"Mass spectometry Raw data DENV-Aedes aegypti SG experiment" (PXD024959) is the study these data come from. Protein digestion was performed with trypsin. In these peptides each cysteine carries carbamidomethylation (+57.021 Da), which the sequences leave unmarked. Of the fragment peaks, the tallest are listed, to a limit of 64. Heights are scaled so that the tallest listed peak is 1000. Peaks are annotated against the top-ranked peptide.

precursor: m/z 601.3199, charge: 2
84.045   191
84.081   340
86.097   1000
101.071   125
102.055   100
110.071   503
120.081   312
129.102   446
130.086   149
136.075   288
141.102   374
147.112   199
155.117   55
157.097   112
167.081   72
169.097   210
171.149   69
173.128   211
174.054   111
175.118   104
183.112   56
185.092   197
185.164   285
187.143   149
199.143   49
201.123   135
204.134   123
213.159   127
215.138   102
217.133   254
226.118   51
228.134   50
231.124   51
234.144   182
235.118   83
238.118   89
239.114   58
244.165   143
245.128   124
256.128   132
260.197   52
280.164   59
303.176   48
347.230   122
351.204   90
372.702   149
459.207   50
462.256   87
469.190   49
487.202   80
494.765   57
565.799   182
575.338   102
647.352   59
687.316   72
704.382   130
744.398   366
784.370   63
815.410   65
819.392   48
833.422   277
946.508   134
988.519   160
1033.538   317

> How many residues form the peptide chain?
A total of 11 residues.

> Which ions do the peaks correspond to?
147.11	y1
234.14	y2
347.23	y3
462.26	y4
575.34	y5
704.38	y6
833.42	y7
946.51	y8
1033.54	y9
565.80	y10^2
169.10	b2
256.13	b3
129.10	y1-H2O
130.09	y1-NH3
815.41	y7-H2O
238.12	b3-H2O
351.20	b4-H2O
141.10	a2
228.13	a3
459.21	internal SIEE
487.20	internal EELD
84.05	Imm-E-H2O
84.08	Imm-K-NH3
86.10	Imm-L/I
102.06	Imm-E

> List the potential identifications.
APSIEELDISK
ID confidence: 0.99
Alternative assignments: none

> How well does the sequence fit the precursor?
With a calculated m/z of 601.3192, the error comes to +1.2 ppm.

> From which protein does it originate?
Gp150 protein (5578857, A0A6I8TVH1, Aedes aegypti), residues 520 to 530 (shared; other genes: 1).

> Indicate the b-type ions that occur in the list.
b2 and b3.

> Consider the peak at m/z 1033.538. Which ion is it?
The ion y9 gives the peak at m/z 1033.538; it corresponds to the last 9 residues (SIEELDISK), charge 1+.